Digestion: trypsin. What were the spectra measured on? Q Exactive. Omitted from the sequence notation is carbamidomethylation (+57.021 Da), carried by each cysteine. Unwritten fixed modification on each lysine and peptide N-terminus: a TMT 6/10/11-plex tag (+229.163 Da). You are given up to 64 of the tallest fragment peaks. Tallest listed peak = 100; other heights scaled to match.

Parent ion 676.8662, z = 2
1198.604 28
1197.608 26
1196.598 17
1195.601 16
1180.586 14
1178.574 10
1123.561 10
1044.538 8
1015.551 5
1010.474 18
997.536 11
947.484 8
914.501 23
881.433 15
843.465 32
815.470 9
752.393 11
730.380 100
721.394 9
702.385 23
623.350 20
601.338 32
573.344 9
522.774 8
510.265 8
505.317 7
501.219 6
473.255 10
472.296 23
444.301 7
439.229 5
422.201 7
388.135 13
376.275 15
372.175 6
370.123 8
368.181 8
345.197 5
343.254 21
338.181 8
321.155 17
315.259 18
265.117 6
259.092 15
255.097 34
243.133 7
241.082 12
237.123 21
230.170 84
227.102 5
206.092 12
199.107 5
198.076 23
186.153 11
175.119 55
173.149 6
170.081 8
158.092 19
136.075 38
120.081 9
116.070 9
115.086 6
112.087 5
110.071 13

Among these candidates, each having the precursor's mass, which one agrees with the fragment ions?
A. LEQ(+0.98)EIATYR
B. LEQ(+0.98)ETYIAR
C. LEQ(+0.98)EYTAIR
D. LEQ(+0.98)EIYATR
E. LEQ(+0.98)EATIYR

Option A: LEQ(+0.98)EIATYR.

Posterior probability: 99%
Annotated peaks:
ion	m/z
y1	175.119
y2	338.181
y3	439.229
y4	510.265
y5	623.350
y6	752.393
y7	881.433
y8	1010.474
b1	343.254
b2	472.296
b3	601.338
b4	730.380
b5	843.465
b6	914.501
b7	1015.551
y1-NH3	158.092
y2-NH3	321.155
y3-NH3	422.201
b7-H2O	997.536
a1	315.259
a2	444.301
a3	573.344
a4	702.385
a5	815.470
TY-CO internal	237.123
EQ(+0.98)-H2O internal	241.082
EI internal	243.133
EQ(+0.98) internal	259.092
TY internal	265.117
EQ(+0.98)E-H2O internal	370.123
Q(+0.98)EI internal	372.175
EQ(+0.98)E internal	388.135
EQ(+0.98)EI internal	501.219
imm. R-NH3	112.087
imm. Y	136.075
cleaved tag	230.170